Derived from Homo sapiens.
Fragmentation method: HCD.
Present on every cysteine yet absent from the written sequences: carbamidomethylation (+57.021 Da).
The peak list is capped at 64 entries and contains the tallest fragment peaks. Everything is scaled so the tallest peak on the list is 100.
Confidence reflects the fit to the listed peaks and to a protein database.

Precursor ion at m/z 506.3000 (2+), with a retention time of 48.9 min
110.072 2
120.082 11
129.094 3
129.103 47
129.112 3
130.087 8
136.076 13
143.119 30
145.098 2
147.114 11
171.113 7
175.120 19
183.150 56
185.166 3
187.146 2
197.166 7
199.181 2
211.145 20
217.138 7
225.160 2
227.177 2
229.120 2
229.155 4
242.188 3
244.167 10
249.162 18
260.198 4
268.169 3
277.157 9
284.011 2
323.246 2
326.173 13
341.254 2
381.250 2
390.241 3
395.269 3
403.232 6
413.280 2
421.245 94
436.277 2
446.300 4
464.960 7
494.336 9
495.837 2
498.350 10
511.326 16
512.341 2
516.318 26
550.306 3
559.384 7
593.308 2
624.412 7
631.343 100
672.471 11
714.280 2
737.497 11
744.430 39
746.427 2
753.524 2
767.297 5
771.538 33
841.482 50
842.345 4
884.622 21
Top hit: (+42.01)-KPIDIIDR
Est. probability: 0.98
Next best: none in contention
Monoisotopic mass: 1010.5760 Da
Precursor mass error: +9.3 ppm
Explained intensity: 58%
Precursor neutral mass: 1010.585 Da
Annotated peaks: 143.12 is a1+, 171.11 is b1+, 175.12 is y1+, 183.15 is internal PI-CO, 199.18 is internal II-CO, 211.15 is internal PI, 227.18 is internal II, 229.12 is internal ID, 268.17 is b2+, 326.17 is internal PID, 381.25 is b3+, 403.23 is y3+, 421.25 is y7++, 516.32 is y4+, 631.34 is y5+, 744.43 is y6+, 841.48 is y7+